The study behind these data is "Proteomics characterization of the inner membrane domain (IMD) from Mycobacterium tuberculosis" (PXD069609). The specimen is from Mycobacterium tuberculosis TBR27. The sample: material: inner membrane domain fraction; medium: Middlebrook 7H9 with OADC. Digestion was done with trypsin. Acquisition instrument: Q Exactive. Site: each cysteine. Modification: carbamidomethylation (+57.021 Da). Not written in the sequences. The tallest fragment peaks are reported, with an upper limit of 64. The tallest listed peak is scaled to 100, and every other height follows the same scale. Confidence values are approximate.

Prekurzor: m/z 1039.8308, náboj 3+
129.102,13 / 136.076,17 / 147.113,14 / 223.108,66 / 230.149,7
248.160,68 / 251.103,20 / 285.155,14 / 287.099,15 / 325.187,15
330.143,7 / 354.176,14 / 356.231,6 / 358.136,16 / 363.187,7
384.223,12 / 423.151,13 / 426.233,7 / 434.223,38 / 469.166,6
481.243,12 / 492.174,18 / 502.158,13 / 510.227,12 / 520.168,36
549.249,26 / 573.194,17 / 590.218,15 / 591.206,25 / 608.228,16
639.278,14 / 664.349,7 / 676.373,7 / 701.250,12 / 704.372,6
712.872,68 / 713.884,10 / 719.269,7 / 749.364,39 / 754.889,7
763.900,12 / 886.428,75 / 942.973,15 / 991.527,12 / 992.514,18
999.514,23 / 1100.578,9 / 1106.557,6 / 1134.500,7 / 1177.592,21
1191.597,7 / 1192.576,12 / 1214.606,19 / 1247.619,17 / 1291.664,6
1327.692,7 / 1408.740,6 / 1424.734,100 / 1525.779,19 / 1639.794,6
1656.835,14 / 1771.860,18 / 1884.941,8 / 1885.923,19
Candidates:
1. SYGDNAQNGGGLVIDMTPLNTIHSIDADTK - very strong, 99%
PTMs: none
Monoisotopic mass: 3116.4721 Da
Precursor mass error: -0.5 ppm
Bond coverage: 21 of 29
Source protein: Decaprenylphosphoryl-beta-D-ribose oxidase (dprE1, P9WJF1)
Location: 59-88
Protein's organism: Mycobacterium tuberculosis
Marked peaks: 147.113 (y1), 248.160 (y2), 363.187 (y3), 434.223 (y4), 549.249 (y5), 749.364 (y7), 886.428 (y8), 999.514 (y9), 1100.578 (y10), 1214.606 (y11), 1327.692 (y12), 664.349 (y12²⁺), 1424.734 (y13), 712.872 (y13²⁺), 1525.779 (y14), 1656.835 (y15), 1771.860 (y16), 1884.941 (y17), 942.973 (y17²⁺), 992.514 (y18²⁺), 1191.597 (y23²⁺), 251.103 (b2), 423.151 (b4), 608.228 (b6), 1134.500 (b12), 129.102 (y1-H2O), 230.149 (y2-H2O), 704.372 (y13-NH3²⁺), 754.889 (y14-NH3²⁺), 1639.794 (y15-NH3), 520.168 (b5-NH3), 590.218 (b6-H2O), 591.206 (b6-NH3), 719.269 (b7-NH3), 223.108 (a2), 285.155 (internal-GGGL), 287.099 (internal-GDN), 325.187 (internal-PLN), 330.143 (internal-MTP), 358.136 (internal-GDNA), 426.233 (internal-TPLN), 676.373 (internal-PLNTIH), 136.076 (Imm-Y)